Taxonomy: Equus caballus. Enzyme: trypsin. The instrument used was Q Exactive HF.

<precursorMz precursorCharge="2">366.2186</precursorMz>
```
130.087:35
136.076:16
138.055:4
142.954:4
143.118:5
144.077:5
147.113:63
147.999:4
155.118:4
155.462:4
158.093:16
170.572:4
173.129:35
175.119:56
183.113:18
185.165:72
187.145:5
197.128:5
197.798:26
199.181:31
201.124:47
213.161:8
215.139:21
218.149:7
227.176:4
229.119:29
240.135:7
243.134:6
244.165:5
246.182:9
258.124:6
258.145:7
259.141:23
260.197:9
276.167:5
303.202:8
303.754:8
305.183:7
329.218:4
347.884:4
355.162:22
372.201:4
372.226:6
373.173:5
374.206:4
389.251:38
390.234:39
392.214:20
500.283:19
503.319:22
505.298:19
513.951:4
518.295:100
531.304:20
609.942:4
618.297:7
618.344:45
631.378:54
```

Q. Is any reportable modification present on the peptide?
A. Nope.

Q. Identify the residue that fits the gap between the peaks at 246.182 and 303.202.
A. Measured gap 57.020 versus residue mass 57.021: a match to glycine (G).

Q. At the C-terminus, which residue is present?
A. K, lysine.

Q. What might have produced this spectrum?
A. {"IDISGVK": 0.99}

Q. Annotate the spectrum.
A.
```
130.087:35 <y1-NH3>
136.076:16 <none>
138.055:4 <none>
142.954:4 <none>
143.118:5 <none>
144.077:5 <none>
147.113:63 <y1>
147.999:4 <none>
155.118:4 <none>
155.462:4 <none>
158.093:16 <none>
170.572:4 <none>
173.129:35 <none>
175.119:56 <none>
183.113:18 <none>
185.165:72 <none>
187.145:5 <none>
197.128:5 <none>
197.798:26 <none>
199.181:31 <none>
201.124:47 <a2>
213.161:8 <none>
215.139:21 <none>
218.149:7 <none>
227.176:4 <none>
229.119:29 <b2>
240.135:7 <int(ISG-H2O)>
243.134:6 <none>
244.165:5 <none>
246.182:9 <y2>
258.124:6 <none>
258.145:7 <int(ISG)>
259.141:23 <none>
260.197:9 <none>
276.167:5 <none>
303.202:8 <y3>
303.754:8 <none>
305.183:7 <none>
329.218:4 <none>
347.884:4 <none>
355.162:22 <none>
372.201:4 <none>
372.226:6 <y4-H2O>
373.173:5 <int(DISG)>
374.206:4 <none>
389.251:38 <none>
390.234:39 <y4>
392.214:20 <none>
500.283:19 <none>
503.319:22 <y5>
505.298:19 <none>
513.951:4 <none>
518.295:100 <none>
531.304:20 <none>
609.942:4 <none>
618.297:7 <none>
618.344:45 <y6>
631.378:54 <none>
```